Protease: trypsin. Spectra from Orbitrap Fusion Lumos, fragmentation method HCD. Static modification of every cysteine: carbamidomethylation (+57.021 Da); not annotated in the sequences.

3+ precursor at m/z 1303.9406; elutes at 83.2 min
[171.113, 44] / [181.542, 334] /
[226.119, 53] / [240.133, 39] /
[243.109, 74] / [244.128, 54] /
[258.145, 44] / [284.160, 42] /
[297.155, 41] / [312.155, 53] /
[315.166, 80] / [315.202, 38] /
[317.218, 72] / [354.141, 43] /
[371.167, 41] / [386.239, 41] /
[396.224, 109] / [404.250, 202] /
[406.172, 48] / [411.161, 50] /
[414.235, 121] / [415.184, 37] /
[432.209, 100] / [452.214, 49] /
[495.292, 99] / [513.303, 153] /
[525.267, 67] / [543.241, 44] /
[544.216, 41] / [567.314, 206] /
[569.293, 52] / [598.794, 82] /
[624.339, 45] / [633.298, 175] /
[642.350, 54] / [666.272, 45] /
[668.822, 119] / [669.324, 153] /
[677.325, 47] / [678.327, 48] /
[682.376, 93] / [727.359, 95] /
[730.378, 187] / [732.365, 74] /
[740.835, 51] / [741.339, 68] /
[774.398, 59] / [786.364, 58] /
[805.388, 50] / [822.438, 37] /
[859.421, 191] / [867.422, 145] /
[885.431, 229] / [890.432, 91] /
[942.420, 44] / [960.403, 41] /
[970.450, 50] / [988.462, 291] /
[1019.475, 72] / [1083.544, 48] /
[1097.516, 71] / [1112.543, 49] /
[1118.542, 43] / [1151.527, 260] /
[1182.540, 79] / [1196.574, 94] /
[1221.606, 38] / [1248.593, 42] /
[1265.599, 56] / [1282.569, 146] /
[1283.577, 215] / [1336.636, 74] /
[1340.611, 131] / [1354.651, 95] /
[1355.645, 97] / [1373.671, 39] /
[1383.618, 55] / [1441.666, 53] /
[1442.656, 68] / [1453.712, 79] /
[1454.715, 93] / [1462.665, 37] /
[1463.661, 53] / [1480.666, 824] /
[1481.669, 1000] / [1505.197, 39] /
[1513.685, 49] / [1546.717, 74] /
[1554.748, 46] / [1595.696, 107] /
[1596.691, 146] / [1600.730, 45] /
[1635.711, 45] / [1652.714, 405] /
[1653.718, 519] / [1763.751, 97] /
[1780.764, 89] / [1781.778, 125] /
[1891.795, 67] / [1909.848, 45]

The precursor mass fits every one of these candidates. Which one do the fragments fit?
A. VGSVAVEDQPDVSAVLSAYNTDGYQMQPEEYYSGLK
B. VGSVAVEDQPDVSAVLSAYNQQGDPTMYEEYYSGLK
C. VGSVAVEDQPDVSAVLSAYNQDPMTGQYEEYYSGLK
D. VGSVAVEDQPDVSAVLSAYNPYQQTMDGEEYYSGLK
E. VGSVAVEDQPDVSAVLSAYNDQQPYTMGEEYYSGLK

Pick B, VGSVAVEDQPDVSAVLSAYNQQGDPTMYEEYYSGLK. Matched b and y fragment ions: 17 for A, 24 for B, 18 for C, 16 for D and 16 for E.

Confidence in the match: 0.95
Peak labels: y3 at 317.218, y4 at 404.250, y5 at 567.314, y5^2+ at 284.160, y6 at 730.378, y7 at 859.421, y8 at 988.462, y9 at 1151.527, y10 at 1282.569, y11 at 1383.618, y12 at 1480.666, y12^2+ at 740.835, y13 at 1595.696, y14 at 1652.714, y15 at 1780.764, b3 at 244.128, b5 at 414.235, b6 at 513.303, b7 at 642.350, b9 at 885.431, b11 at 1097.516, b12 at 1196.574, b14 at 1354.651, b15 at 1453.712, y4-18 at 386.239, y8-18 at 970.450, y12-18 at 1462.665, y15-17 at 1763.751, y16-17 at 1891.795, b3-18 at 226.119, b5-18 at 396.224, b6-18 at 495.292, b7-18 at 624.339, b9-18 at 867.422, b13-18 at 1265.599, b14-18 at 1336.636, VA internal at 171.113, SVA-18 internal at 240.133, NQ internal at 243.109, SVA internal at 258.145, PDV internal at 312.155, GSVA internal at 315.166, NQQ internal at 371.167, YNQ internal at 406.172, AVED internal at 415.184, PDVSAV internal at 569.293, y12^2+ 13C at 741.339, y10 13C at 1283.577, b14 13C at 1355.645, b15 13C at 1454.715, y12-18 13C at 1463.661, y12 13C at 1481.669, y13 13C at 1596.691, y14 13C at 1653.718, y15 13C at 1781.778